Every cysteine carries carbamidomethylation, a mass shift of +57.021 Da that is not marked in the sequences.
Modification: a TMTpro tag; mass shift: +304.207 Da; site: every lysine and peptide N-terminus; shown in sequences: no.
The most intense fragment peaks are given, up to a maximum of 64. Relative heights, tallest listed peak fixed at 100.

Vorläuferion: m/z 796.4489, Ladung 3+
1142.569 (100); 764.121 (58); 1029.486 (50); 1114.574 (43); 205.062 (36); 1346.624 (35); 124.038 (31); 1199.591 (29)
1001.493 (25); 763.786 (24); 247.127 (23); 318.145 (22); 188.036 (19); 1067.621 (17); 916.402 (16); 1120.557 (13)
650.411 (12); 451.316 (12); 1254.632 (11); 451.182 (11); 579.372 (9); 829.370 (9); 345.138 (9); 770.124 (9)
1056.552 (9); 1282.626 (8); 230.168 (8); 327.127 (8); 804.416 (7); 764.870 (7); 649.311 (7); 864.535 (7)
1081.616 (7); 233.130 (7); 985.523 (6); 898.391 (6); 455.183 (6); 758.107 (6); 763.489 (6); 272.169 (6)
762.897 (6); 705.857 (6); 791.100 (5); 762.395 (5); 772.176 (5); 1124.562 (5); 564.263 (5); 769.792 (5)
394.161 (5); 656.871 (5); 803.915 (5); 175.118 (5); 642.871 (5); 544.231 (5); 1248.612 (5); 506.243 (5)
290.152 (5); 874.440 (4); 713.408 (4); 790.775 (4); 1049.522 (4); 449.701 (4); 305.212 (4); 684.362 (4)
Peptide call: RRAS[Phospho]QEANLLTLAQK (probable)
Chemical formula: C87[13C]14H178N27[15N]4O32P | Intensity explained: 21% | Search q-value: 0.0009 | Order taken from the database: R1-N8
Peak assignments: cleaved tag at 305.212; y1 at 451.316; y2 at 579.372; b8++ at 649.311; y3 at 650.411; b9-H3PO4++ at 656.871; b9++ at 705.857; b10-H3PO4++ at 713.408; b10++ at 762.395; b10++ isotope at 762.897; y4 at 763.489; parent-H3PO4+++ at 763.786; parent-H3PO4+++ isotope at 764.121; parent-NH3+++ at 790.775; b11-H2O++ at 803.915; b11-NH3++ at 804.416; y5 at 864.535

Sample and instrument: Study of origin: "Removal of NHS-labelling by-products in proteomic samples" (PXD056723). Species in the dataset: Homo sapiens and Bos taurus. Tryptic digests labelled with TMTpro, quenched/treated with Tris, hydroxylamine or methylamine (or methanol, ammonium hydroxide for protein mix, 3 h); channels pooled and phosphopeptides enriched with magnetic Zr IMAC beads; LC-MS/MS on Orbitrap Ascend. Conditions of this sample: strain: Expi293; material: cell line tryptic peptides; treatment: pooled quench conditions; extract: phosphopeptide enriched (Zr IMAC); pooled channels: Tris, hydroxylamine, methylamine quench. Peptides were produced with trypsin as the protease. Instrument used: Orbitrap Ascend. Fragmentation used: HCD.